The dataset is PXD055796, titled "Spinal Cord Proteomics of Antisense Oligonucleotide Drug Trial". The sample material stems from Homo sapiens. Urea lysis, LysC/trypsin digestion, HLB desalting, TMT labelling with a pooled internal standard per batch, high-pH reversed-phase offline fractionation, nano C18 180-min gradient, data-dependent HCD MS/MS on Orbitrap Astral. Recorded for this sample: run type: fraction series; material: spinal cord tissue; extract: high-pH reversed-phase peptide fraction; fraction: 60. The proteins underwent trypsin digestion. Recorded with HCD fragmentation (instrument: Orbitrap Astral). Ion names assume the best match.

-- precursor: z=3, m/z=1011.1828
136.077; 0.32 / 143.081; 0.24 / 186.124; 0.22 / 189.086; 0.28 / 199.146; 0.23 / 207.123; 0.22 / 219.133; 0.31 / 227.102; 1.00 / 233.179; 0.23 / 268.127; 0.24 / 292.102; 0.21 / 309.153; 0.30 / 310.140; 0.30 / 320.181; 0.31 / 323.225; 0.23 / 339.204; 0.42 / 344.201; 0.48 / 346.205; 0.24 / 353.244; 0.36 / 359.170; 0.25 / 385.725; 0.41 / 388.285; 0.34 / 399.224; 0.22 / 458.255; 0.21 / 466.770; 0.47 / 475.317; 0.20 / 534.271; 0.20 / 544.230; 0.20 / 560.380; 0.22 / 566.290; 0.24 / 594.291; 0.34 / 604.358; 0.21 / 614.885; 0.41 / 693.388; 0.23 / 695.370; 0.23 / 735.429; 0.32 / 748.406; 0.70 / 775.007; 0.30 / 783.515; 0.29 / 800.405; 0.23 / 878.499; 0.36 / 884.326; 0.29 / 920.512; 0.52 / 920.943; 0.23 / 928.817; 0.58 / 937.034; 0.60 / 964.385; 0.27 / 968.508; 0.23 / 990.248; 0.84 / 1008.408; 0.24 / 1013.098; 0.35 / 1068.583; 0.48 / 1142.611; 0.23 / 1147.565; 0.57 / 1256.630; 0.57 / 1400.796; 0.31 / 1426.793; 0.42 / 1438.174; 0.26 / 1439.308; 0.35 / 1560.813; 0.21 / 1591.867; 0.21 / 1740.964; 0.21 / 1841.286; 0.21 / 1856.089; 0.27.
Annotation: 219.133 (y2), 320.181 (y3), 475.317 (b2), 604.358 (b3), 1256.630 (b9), 800.405 (y8-H2O), 136.077 (immonium Y)
Interpretation: (tmtpro)-GLETTATYDPETQEFILNSPTVTSI, probability 60%